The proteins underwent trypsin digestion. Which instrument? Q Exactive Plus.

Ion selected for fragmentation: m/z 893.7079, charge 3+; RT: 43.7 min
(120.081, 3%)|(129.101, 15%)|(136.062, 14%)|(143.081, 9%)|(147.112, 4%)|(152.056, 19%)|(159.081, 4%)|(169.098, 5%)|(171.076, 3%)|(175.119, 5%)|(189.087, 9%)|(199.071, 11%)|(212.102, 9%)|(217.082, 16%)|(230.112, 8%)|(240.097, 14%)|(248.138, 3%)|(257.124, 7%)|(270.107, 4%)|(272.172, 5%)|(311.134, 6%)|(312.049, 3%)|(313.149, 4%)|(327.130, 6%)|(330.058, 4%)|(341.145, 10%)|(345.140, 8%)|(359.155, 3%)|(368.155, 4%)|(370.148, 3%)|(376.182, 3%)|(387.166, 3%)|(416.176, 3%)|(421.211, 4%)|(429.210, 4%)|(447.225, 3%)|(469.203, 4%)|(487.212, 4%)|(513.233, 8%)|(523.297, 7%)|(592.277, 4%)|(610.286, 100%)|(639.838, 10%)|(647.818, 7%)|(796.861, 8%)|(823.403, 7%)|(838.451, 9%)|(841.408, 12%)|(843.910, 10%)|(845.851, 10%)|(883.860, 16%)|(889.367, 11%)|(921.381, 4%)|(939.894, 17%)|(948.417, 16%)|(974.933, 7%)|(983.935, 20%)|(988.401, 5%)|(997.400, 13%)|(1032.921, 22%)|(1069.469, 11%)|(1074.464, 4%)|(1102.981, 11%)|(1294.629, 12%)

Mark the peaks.
416.176 y(3), 513.233 y(4), 610.286 y(5), 1294.629 y(11), 647.818 y(11)^2+, 845.851 y(15)^2+, 889.367 y(16)^2+, 939.894 y(17)^2+, 997.400 y(18)^2+, 1032.921 y(19)^2+, 143.081 b(2), 230.112 b(3), 359.155 b(4), 487.212 b(5), 592.277 y(5)-H2O, 796.861 y(15)-H3PO4^2+, 948.417 y(18)-H3PO4^2+, 988.401 y(18)-H2O^2+, 983.935 y(19)-H3PO4^2+, 212.102 b(3)-H2O, 341.145 b(4)-H2O, 469.203 b(5)-H2O, 171.076 TS-H2O internal, 189.087 TS internal, 199.071 SE-H2O internal, 217.082 SE internal, 257.124 QQ internal, 327.130 SEQ-H2O internal, 345.140 SEQ internal, 429.210 PPFS internal, 120.081 Imm-F

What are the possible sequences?
AASEQQADTSGGDS[Phospho]PKDESKPPFSY, confident

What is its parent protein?
Forkhead box protein K1 (FOXK1, P85037), residues 286 to 310.